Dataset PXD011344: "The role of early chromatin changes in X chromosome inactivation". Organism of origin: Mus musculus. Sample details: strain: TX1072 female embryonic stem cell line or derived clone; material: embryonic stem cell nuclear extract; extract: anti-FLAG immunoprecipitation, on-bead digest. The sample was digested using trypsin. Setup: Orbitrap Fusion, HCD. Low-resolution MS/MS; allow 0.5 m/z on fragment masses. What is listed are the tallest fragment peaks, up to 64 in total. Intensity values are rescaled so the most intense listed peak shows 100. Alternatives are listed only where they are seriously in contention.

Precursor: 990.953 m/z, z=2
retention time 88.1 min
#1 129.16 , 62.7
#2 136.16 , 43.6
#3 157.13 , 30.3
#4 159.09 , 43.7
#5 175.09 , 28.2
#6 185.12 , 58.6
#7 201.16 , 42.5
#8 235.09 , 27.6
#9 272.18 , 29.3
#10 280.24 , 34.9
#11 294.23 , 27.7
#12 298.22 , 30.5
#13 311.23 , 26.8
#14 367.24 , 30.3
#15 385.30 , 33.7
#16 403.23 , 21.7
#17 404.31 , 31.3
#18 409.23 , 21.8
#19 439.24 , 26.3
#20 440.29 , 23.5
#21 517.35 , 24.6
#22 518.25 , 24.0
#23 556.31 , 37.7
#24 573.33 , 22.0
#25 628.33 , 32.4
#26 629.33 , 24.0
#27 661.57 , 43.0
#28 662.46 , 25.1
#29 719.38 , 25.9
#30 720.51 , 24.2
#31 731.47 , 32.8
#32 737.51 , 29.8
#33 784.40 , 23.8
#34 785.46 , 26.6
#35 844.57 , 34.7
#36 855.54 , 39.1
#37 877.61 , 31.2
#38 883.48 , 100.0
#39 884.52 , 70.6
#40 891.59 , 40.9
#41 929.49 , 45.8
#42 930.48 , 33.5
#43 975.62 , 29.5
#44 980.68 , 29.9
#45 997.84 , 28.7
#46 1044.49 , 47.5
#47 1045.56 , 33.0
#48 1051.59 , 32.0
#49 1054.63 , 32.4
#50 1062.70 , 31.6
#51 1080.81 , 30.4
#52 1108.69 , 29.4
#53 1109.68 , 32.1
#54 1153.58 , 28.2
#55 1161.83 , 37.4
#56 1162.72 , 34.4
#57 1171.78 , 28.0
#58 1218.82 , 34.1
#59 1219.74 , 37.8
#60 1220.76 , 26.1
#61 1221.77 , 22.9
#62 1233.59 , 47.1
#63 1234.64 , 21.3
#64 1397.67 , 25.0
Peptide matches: {"AEPSISYSCNPLYFDFK": "confident"}
Mods: none | Molecular formula: C92H129N19O28S | Explained intensity: 26% | Taxon: Mus musculus | Neutral mass: 1979.891 Da | Order not fixed by the main ion series: A1-E2, I5-Y7, S8-N10, P11-L12, F16-K17
Annotation: {"y2 +FK": 294.23, "y3 +D": 409.23, "y4 +F": 556.31, "y5 +Y": 719.38, "y7 +PL": 929.49, "y10 +SCN": 1233.59, "b2 +AE": 201.16, "b3 +P": 298.22, "b4 +S": 385.30, "y1-18": 129.16, "b3-18": 280.24, "b4-18": 367.24, "a13": 1397.67, "Y immonium": 136.16, "y7 iso1": 930.48, "y10 iso1": 1234.64}